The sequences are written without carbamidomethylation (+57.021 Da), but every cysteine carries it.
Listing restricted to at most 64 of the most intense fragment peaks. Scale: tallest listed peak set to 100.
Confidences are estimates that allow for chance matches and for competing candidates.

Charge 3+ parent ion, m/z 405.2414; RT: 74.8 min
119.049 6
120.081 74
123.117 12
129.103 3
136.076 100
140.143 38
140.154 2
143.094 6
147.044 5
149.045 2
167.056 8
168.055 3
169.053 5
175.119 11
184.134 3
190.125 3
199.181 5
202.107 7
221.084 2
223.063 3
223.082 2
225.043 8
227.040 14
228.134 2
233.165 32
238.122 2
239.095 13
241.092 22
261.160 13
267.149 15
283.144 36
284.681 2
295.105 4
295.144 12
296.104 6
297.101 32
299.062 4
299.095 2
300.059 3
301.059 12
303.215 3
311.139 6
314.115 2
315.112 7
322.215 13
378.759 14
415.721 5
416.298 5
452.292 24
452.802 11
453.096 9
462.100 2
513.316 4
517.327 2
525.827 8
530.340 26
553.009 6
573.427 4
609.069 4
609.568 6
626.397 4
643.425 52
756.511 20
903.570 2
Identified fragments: y1 175.119 | y2 303.215 | y3 416.298 | y4 530.340 | y5 643.425 | y5++ 322.215 | y6 756.511 | y6++ 378.759 | y7 903.570 | y7++ 452.292 | y8++ 525.827 | b2 311.139 | y4-NH3 513.316 | y5-NH3 626.397 | a2 283.144 | internal LN 228.134 | internal FL-CO 233.165 | internal FL 261.160 | internal FF-CO 267.149 | internal FF 295.144 | Imm-F 120.081 | Imm-Y 136.076
Match: YFFLLNLKR
Confidence in the match: 99%
Chemical formula: C61H92N14O12
Cleavages seen: 8 of 8
Protein match: BLOC-2 complex member HPS5 (HPS5, Q9UPZ3)
Protein positions: 781-789
Organism: Homo sapiens
Neutral mass: 1212.702 Da
Order not shown by the fragments: none

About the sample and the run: organism=Homo sapiens. This is a methods study that refines preparation of the anti-K-GG (di-glycine remnant) antibody for routine enrichment and quantification of ubiquitination sites. Triple-SILAC Jurkat cells were left untreated or treated with the proteasome inhibitor MG132 or the deubiquitinase inhibitor PR-619, K-GG enriched and fractionated by basic reversed-phase chromatography. Separate runs titrate the protein input amount and the amount of crosslinked antibody. The sample: strain: Jurkat; extract: K-GG peptide immunoprecipitation; method: SILAC triple labelling (light/medium/heavy), basic reversed-phase fractionation; fraction: basic reversed-phase fraction 8. The protease used was trypsin. Which fragmentation method? HCD.